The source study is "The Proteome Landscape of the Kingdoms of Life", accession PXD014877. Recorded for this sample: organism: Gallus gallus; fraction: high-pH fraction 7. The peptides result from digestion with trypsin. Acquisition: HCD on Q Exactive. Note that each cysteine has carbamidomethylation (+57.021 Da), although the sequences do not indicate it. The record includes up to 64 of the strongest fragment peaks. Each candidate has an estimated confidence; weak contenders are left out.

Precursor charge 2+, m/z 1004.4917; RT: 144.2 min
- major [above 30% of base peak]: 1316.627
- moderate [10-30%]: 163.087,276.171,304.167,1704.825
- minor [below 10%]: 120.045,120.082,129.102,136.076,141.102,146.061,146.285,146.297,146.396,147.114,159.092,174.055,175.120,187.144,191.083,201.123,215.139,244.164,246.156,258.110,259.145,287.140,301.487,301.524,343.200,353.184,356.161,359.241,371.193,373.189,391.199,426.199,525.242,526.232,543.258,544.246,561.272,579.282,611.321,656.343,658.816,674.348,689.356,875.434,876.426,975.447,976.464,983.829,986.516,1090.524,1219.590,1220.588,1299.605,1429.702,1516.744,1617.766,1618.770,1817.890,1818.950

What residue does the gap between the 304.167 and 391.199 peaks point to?
Gap of 87.032 observed, consistent with residue mass 87.032 for serine (S).

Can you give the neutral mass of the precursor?
Computed: 2006.969 Da. Method: (m/z − 1.00728) × 2.

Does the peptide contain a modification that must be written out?
Yes, report oxidation to kynurenine on W1.

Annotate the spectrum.
175.120: y1 +R; 246.156: y2 +A; 359.241: y3 +L; 689.356: y6 +QSD; 875.434: y7 +W; 1090.524: y9 +SQ; 1219.590: y10 +E; 1316.627: y11 +P; 658.816: y11²⁺; 1429.702: y12 +I; 1516.744: y13 +S; 1617.766: y14 +T; 1704.825: y15 +S; 1817.890: y16 +I; 304.167: b2 +W(kyn)I; 391.199: b3 +S; 579.282: b5 +TS; 1299.605: y11-NH3; 373.189: b3-H2O; 561.272: b5-H2O; 674.348: b6-H2O; 163.087: a1; 276.171: a2; 201.123: internal IS; 159.092: imm(W); 1220.588: y10 iso1; 1618.770: y14 iso1

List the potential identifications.
W(kyn)ISTSIPESQWQSDLAR, probable

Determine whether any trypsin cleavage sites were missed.
Count: 0.

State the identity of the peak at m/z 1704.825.
At m/z 1704.825: y15, corresponding to the last 15 residues (STSIPESQWQSDLAR), charge 1+.